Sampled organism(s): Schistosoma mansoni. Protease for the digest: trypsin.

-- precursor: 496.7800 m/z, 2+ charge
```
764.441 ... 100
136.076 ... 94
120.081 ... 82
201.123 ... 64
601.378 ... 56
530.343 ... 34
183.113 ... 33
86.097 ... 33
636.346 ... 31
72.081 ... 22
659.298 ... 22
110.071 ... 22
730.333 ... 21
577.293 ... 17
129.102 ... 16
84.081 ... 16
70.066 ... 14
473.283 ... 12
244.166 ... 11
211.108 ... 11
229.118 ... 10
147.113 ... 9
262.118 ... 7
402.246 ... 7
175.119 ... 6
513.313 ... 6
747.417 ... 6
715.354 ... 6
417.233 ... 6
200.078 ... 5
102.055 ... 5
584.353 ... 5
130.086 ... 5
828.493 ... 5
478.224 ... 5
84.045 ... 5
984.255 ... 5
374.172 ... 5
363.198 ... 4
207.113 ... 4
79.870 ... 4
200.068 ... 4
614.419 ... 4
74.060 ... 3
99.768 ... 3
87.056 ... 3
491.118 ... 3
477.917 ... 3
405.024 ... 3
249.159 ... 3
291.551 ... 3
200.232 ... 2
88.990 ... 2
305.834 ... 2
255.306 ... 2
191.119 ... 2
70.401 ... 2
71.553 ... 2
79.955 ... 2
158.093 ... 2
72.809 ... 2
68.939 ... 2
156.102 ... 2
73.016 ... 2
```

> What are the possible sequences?
EVYANIRK, probability 95%

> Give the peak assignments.
V immonium (72.081); E-H2O immonium (84.045); K-NH3 immonium (84.081); L/I immonium (86.097); N immonium (87.056); a1 (102.055); y1-H2O (129.102); y1-NH3 (130.086); Y immonium (136.076); y1 (147.113); a2 (201.123); b2-H2O (211.108); b2 (229.118); b3-H2O (374.172); y4-NH3 (513.313); y4 (530.343); y5-NH3 (584.353); y5 (601.378); y6-NH3 (747.417); y6 (764.441)

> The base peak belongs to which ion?
The peak at m/z 764.441 is y6: the last 6 residues (YANIRK), charge 1+.

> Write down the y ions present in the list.
y1, y4, y5 and y6.